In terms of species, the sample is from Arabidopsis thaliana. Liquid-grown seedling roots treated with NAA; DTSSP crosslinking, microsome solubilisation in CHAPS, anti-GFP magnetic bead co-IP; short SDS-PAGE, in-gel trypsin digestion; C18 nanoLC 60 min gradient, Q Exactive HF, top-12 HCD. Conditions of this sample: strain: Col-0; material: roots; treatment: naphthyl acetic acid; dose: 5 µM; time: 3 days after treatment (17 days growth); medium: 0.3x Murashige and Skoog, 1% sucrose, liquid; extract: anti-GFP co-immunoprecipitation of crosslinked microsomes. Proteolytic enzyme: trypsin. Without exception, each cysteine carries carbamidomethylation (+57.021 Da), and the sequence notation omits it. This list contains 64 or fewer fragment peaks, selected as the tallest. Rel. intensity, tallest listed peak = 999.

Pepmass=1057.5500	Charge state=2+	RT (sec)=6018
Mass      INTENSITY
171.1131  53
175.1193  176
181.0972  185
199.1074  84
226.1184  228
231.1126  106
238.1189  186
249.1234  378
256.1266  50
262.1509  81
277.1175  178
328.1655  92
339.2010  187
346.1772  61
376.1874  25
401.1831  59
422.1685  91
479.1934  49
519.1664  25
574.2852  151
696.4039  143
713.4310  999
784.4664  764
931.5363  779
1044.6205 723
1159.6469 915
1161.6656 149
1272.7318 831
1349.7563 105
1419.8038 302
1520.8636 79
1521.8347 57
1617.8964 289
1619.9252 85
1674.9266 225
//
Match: EFYGPTFLDLFAPQLLSR (99%)
Modifications: none
Calculated monoisotopic mass: 2113.0884 Da
Precursor mass error: -1.4 ppm
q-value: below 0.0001
Measured neutral mass: 2113.085 Da
Stretches of unproven order: E1-F2, P5-T6, P13-L16
Annotation: 171.1131 internal PT-CO; 175.1193 y1; 181.0972 internal PT-H2O; 199.1074 internal PT; 226.1184 internal PQ; 249.1234 a2; 262.1509 y2; 277.1175 b2; 328.1655 internal PTF-H2O; 339.2010 internal PQL; 346.1772 internal PTF; 376.1874 internal FLD; 422.1685 b3-H2O; 479.1934 b4-H2O; 574.2852 internal PTFLD; 696.4039 y6-NH3; 713.4310 y6; 784.4664 y7; 931.5363 y8; 1044.6205 y9; 1159.6469 y10; 1272.7318 y11; 1419.8038 y12; 1617.8964 y14; 1674.9266 y15